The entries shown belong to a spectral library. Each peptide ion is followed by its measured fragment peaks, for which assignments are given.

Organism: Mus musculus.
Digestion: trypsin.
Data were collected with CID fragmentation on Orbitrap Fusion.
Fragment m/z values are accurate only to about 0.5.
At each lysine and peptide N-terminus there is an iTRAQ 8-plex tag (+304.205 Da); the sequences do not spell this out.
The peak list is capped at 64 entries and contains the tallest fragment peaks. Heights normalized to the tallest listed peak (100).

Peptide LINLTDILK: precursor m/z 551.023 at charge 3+
m/z 201.2 I 3
m/z 219.2 I 3
m/z 221.1 I 4
m/z 282.7 I 6 "y2++"
m/z 305.3 I 3
m/z 339.3 I 3 "y3++"
m/z 379.8 I 6 "b4++"
m/z 430.3 I 11 "b5++"
m/z 430.9 I 5
m/z 444.4 I 6
m/z 447.3 I 3 "y5++"
m/z 450.4 I 6
m/z 451.4 I 100 "y1"
m/z 452.4 I 16 "y1 isotope"
m/z 453.4 I 2
m/z 478.9 I 6 "b6-H2O++"
m/z 479.4 I 3
m/z 485.3 I 4
m/z 487.9 I 33 "b6++"
m/z 488.4 I 14
m/z 488.8 I 2
m/z 524.4 I 3
m/z 530.4 I 31
m/z 530.9 I 13
m/z 531.5 I 14
m/z 532.4 I 5
m/z 533.3 I 4
m/z 535.4 I 3 "b7-H2O++"
m/z 541.3 I 3
m/z 542.8 I 3
m/z 545.0 I 4
m/z 563.5 I 4
m/z 564.5 I 71 "y2"
m/z 565.5 I 17 "y2 isotope"
m/z 600.5 I 3
m/z 600.9 I 61 "b8++"
m/z 601.4 I 38
m/z 601.9 I 15
m/z 645.5 I 5 "b3"
m/z 674.0 I 9
m/z 674.5 I 5
m/z 675.0 I 3
m/z 677.5 I 7 "y3"
m/z 715.0 I 4
m/z 715.5 I 4
m/z 716.0 I 4
m/z 716.5 I 4
m/z 717.0 I 17
m/z 717.5 I 11
m/z 718.0 I 6
m/z 758.6 I 6 "b4"
m/z 792.6 I 9 "y4"
m/z 793.5 I 3 "y4 isotope"
m/z 845.9 I 6
m/z 846.2 I 3
m/z 859.6 I 3 "b5"
m/z 893.6 I 3 "y5"
m/z 973.7 I 4
m/z 974.6 I 49 "b6"
m/z 975.6 I 23 "b6 isotope"
m/z 976.6 I 5
m/z 1087.7 I 18 "b7"
m/z 1088.7 I 9 "b7 isotope"
m/z 1089.7 I 2
How sure: very strong